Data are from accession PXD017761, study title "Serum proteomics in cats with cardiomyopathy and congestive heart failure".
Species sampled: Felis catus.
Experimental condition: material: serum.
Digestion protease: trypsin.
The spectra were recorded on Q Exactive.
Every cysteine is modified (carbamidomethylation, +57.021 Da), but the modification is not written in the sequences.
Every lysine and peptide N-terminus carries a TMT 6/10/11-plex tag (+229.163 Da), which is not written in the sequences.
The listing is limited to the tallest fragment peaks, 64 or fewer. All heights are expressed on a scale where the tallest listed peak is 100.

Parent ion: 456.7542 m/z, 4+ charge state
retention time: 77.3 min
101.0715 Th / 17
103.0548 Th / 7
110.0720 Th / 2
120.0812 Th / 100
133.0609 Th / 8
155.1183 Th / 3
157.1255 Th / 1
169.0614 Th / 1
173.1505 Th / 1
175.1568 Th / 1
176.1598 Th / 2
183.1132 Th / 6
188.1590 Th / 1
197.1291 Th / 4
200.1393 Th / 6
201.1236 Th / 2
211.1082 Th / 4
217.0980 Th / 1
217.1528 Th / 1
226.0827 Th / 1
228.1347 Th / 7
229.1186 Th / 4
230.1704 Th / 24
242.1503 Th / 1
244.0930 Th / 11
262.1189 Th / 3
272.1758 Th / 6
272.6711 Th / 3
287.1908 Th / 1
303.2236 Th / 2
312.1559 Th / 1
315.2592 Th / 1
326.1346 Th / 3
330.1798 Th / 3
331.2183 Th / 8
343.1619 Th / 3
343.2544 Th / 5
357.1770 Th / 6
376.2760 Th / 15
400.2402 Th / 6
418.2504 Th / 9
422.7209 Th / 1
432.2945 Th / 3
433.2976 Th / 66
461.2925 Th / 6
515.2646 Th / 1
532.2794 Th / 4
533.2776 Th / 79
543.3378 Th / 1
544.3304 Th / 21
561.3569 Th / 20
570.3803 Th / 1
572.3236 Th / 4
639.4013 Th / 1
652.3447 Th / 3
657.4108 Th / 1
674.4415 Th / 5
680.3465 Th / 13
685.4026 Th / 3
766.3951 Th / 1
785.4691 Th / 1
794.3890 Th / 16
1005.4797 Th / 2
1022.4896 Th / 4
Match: TSDFNLDQLQGK (confident, 99%)
Formula: C74[13C]8H132N18[15N]2O26
Theoretical neutral mass: 1822.9831 Da
Explained intensity: 83%
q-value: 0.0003
Protein: Serotransferrin (TF, A0ABI7XZV6)
Taxon: Felis catus
Precursor neutral mass: 1822.988 Da
Peaks accounted for: {"y1": 376.28, "y2": 433.30, "y2²⁺": 217.15, "y3": 561.36, "y4": 674.44, "b1": 331.22, "b2": 418.25, "b3": 533.28, "b4": 680.35, "b5": 794.39, "y3-NH3": 544.33, "y3-NH3²⁺": 272.67, "y4-NH3": 657.41, "y5-NH3": 785.47, "b2-H2O": 400.24, "b3-H2O": 515.26, "b7-NH3": 1005.48, "a1": 303.22, "a5": 766.40, "int. NL-CO": 200.14, "int. LD-CO": 201.12, "int. NL": 228.13, "int. LD": 229.12, "int. QL": 242.15, "int. DQ": 244.09, "int. FN": 262.12, "int. NLD": 343.16, "int. LDQ": 357.18, "imm. Q": 101.07, "imm. F": 120.08, "tag ion": 230.17}